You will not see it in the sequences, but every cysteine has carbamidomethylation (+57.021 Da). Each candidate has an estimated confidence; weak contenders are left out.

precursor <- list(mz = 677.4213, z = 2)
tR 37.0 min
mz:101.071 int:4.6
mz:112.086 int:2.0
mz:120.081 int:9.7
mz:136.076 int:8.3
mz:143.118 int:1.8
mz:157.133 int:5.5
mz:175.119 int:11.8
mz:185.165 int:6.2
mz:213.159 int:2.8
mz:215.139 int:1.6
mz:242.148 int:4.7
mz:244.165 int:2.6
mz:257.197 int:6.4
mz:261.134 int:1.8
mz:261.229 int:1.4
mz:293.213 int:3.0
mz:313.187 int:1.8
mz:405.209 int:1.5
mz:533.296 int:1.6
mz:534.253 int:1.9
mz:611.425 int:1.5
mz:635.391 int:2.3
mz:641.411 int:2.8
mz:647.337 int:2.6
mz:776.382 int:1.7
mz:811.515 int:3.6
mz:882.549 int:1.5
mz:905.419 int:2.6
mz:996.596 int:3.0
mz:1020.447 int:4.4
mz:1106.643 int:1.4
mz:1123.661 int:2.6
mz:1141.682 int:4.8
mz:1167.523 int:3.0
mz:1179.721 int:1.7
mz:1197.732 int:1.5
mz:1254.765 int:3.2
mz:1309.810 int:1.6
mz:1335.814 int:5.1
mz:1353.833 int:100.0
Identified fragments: 101.071 (immonium Q), 112.086 (immonium R-NH3), 175.119 (y1), 185.165 (a2), 213.159 (b2), 641.411 (y5-NH3), 811.515 (y7-NH3), 882.549 (y8-NH3), 996.596 (y9-NH3), 1123.661 (y10-H2O), 1141.682 (y10), 1179.721 (b11), 1254.765 (y11), 1353.833 (p)
Peptide candidates:
  VLQNAGILTLRR	0.90
PTMs: none
Intensity explained: 65%
Bonds covered: 3 of 11
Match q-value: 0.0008
Measured neutral mass: 1352.828 Da

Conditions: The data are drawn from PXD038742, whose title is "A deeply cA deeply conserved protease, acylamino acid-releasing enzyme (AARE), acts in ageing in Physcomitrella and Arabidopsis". Recorded for this sample: organism: Physcomitrella patens. Proteolytic enzyme: trypsin. Analysis was carried out on Q Exactive.